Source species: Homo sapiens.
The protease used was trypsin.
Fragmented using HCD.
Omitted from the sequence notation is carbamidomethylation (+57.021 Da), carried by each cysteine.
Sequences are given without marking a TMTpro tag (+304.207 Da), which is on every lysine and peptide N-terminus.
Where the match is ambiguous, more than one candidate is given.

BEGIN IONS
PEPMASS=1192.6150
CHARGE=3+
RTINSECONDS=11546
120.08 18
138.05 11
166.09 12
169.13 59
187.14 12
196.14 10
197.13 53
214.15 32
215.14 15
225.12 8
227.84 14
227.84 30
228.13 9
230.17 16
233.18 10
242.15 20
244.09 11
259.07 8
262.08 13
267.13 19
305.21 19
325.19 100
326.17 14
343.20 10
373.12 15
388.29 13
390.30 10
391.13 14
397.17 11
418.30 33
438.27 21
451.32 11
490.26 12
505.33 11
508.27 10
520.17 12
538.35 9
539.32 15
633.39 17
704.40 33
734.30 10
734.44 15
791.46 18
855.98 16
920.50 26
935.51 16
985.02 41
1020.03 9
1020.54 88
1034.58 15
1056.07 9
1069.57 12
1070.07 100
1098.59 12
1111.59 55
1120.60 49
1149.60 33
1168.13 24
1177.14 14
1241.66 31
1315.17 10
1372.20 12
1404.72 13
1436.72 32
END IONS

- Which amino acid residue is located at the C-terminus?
  Residue: phenylalanine (F).

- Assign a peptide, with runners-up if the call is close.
  LSQTSNVDKEEEAVTIEM[+15.9949]NEPVQLTF (confidence 0.99)

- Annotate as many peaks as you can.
  b14++ 1070.07; internal-PVQ 325.19; b13++ 1020.54; internal-PV-CO 169.13; b15-H2O++ 1111.59; internal-PV 197.13; b15++ 1120.60; b12++ 985.02; b8 1149.60; b1 418.30; y6 704.40; b20++ 1436.72; internal-QL-CO 214.15; b17++ 1241.66; b11++ 920.50; b16-H2O++ 1168.13; internal-PVQL 438.27; internal-QL 242.15; cleaved tag 305.21; y2 267.13; b9++ 791.46; imm(F) 120.08; b3 633.39; b6 935.51; b10++ 855.98; internal-EM[+15.9949]N-H2O 373.12; b7 1034.58; internal-PVQLT 539.32; b4 734.44; internal-TI 215.14; internal-EM[+15.9949]N 391.13; b16++ 1177.14; internal-EPV 326.17; internal-M[+15.9949]N 262.08; internal-EM[+15.9949]NE 520.17; y4-H2O 490.26; internal-TI-CO 187.14; b19++ 1372.20; y1 166.09; internal-NE 244.09; b2 505.33; internal-QLT 343.20; y4 508.27; a1 390.30; b18++ 1315.17; internal-VQ 228.13

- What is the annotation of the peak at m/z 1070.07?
  m/z 1070.07 is labelled b14++, which refers to the first 14 residues (LSQTSNVDKEEEAV), charge 2+.

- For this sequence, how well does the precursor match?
  Error in ppm: +0.6 (calculated m/z 1192.6143).